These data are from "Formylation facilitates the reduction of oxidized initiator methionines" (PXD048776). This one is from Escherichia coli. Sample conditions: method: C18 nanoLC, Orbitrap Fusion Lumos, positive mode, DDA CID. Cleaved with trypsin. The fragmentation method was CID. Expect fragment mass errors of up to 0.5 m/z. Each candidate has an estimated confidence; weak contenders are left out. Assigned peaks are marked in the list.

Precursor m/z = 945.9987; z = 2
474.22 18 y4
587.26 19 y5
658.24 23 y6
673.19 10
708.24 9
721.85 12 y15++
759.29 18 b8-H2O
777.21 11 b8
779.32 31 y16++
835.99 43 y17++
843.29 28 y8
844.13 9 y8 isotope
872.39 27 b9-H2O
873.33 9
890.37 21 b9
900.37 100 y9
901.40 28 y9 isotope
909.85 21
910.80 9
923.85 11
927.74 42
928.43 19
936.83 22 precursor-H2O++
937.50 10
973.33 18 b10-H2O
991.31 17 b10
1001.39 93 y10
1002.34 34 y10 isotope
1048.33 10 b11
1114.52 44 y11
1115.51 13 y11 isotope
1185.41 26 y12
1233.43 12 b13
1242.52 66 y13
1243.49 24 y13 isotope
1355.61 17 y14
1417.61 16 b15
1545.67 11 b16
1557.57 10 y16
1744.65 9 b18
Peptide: GYIN(+0.98)SLGALTGGQALQQAK
Est. probability: 98%
PTMs: deamidation on N4
Precursor mass error: -1.0 ppm
Intensity explained: 85%
Bond coverage: 15 of 18
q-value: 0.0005
Protein match: Isocitrate lyase (aceA, P0A9G6)
Residues: 64-82
Observed mass: 1889.983 Da
Stretches of unproven order: G1-Y2, G12-Q13, Q17-A18